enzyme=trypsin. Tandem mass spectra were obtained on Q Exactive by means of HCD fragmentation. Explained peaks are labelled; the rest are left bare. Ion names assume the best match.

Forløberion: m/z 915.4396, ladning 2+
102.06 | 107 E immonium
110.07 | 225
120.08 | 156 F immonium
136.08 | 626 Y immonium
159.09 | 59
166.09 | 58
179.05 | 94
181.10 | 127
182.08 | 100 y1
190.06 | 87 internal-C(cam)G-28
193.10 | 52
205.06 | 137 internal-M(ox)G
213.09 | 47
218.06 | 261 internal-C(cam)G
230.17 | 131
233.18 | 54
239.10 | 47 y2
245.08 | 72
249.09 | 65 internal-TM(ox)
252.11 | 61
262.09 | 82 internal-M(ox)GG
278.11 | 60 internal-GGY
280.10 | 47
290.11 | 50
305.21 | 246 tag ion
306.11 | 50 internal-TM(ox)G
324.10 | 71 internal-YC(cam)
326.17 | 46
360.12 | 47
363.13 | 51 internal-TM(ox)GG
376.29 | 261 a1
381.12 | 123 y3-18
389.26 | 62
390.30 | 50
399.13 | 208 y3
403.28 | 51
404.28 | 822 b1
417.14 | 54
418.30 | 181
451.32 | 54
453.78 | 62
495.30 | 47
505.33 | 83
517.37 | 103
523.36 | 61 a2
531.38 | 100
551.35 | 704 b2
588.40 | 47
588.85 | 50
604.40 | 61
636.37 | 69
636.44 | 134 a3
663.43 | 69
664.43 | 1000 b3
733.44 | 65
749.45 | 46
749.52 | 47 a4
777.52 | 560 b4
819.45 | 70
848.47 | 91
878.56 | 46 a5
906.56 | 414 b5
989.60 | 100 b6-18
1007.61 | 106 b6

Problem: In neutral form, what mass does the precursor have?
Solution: The m/z less the proton mass (1.00728), all multiplied by 2, is 1828.865 Da.

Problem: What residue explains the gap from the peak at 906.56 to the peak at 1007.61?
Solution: Subtraction gives 101.05, which matches the residue mass of threonine (T) (101.05).

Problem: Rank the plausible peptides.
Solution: (tmtpro)-VFIIETM(ox)GGYC(cam)GY (99%)

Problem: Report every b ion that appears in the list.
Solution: b1, b2, b3, b4, b5 and b6.